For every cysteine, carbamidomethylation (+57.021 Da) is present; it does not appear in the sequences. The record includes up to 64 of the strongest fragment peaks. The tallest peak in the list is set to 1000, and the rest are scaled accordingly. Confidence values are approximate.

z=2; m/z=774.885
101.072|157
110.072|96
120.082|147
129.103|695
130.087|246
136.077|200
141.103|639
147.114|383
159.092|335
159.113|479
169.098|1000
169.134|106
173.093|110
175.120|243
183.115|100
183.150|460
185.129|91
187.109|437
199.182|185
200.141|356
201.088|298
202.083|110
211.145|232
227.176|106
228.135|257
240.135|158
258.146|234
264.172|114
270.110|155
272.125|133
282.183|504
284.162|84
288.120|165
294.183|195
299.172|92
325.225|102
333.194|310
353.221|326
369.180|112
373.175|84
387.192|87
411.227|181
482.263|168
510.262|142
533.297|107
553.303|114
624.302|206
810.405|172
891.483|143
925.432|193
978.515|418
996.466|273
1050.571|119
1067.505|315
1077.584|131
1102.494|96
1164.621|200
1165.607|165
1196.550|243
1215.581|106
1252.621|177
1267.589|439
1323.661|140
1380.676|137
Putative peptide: APIAEAADSVNSEFK
Chance of being right: 0.99
Bonds covered: 11 of 14; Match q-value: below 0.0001; Observed mass: 1547.755 Da
Peak annotations:
101.072|157 unknown
110.072|96 unknown
120.082|147 F immonium
129.103|695 y1-H2O
130.087|246 y1-NH3
136.077|200 unknown
141.103|639 a2
147.114|383 y1
159.092|335 unknown
159.113|479 SV-CO internal
169.098|1000 b2
169.134|106 unknown
173.093|110 AE-CO internal
175.120|243 unknown
183.115|100 unknown
183.150|460 PI-CO internal
185.129|91 IA internal
187.109|437 SV internal
199.182|185 unknown
200.141|356 unknown
201.088|298 AE internal
202.083|110 NS internal
211.145|232 PI internal
227.176|106 unknown
228.135|257 unknown
240.135|158 unknown
258.146|234 unknown
264.172|114 b3-H2O
270.110|155 unknown
272.125|133 AEA internal
282.183|504 b3
284.162|84 unknown
288.120|165 unknown
294.183|195 y2
299.172|92 unknown
325.225|102 a4
333.194|310 unknown
353.221|326 b4
369.180|112 unknown
373.175|84 ADSV internal
387.192|87 unknown
411.227|181 PIAE internal
482.263|168 b5
510.262|142 y4
533.297|107 unknown
553.303|114 b6
624.302|206 y5
810.405|172 y7
891.483|143 unknown
925.432|193 y8
978.515|418 unknown
996.466|273 y9
1050.571|119 unknown
1067.505|315 y10
1077.584|131 unknown
1102.494|96 unknown
1164.621|200 unknown
1165.607|165 unknown
1196.550|243 y11
1215.581|106 unknown
1252.621|177 unknown
1267.589|439 y12
1323.661|140 unknown
1380.676|137 y13

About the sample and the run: Organism: Candida albicans. Conditions of this sample: material: isolated mitochondria; extract: FASP trypsin digest. Peptides were produced with trypsin as the protease. Acquisition: HCD on LTQ Orbitrap Elite.